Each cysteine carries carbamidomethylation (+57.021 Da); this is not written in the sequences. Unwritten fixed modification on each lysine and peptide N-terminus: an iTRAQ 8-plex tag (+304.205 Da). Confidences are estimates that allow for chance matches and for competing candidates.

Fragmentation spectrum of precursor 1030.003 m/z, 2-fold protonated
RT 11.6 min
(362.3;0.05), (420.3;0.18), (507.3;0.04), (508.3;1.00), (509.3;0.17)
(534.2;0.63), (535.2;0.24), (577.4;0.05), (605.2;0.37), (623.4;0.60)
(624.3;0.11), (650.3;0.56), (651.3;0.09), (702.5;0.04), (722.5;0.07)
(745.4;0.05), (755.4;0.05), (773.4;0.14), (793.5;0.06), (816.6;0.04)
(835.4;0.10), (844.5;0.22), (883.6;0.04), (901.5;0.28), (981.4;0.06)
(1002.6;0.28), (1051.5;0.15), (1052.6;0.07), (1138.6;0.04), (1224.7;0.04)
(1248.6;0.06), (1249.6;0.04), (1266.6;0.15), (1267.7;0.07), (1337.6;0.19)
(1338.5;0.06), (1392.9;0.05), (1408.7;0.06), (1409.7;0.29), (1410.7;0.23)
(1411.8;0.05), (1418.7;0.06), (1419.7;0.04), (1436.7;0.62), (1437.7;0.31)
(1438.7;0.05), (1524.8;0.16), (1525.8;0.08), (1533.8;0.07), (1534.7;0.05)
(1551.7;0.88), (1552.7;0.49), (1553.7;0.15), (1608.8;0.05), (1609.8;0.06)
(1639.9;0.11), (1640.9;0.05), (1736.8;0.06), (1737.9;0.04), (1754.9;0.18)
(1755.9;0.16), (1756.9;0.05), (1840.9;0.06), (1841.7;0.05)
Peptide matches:
1. DDDGQSESQAVN(deam)GK: 99%
Molecular formula: C69[13C]14H135N23[15N]2O35
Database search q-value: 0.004
Source protein: Chromogranin-A (Chga, P10354)
Protein positions: 281-294
Measured neutral mass: 2057.991 Da
Order not shown by the fragments: G4-Q5, S6-E7
What each peak is:
  420.3 b(1)
  507.3 a(2)
  508.3 y(2)
  509.3 y(2) M+1
  605.2 y(3)-H2O
  623.4 y(3)
  624.3 y(3) M+1
  650.3 b(3)
  651.3 b(3) M+1
  722.5 y(4)
  793.5 y(5)
  835.4 b(5)
  1051.5 b(7)
  1052.6 b(7) M+1
  1138.6 b(8)
  1224.7 y(9)
  1248.6 b(9)-H2O
  1266.6 b(9)
  1267.7 b(9) M+1
  1337.6 b(10)
  1338.5 b(10) M+1
  1408.7 a(11)
  1409.7 y(11)
  1410.7 y(11) M+1
  1418.7 b(11)-H2O
  1436.7 b(11)
  1437.7 b(11) M+1
  1524.8 y(12)
  1525.8 y(12) M+1
  1533.8 b(12)-H2O
  1551.7 b(12)
  1552.7 b(12) M+1
  1608.8 b(13)
  1639.9 y(13)
  1640.9 y(13) M+1

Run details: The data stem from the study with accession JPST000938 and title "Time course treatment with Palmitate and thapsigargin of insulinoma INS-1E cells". Sample from Rattus rattus. Sample details: material: INS-1E insulinoma cells; strain: INS-1E. Proteins were digested with trypsin. Mass spectrometer: LTQ Orbitrap Velos. Fragmentation method: CID. MS2 resolution: low (0.5 m/z tolerance).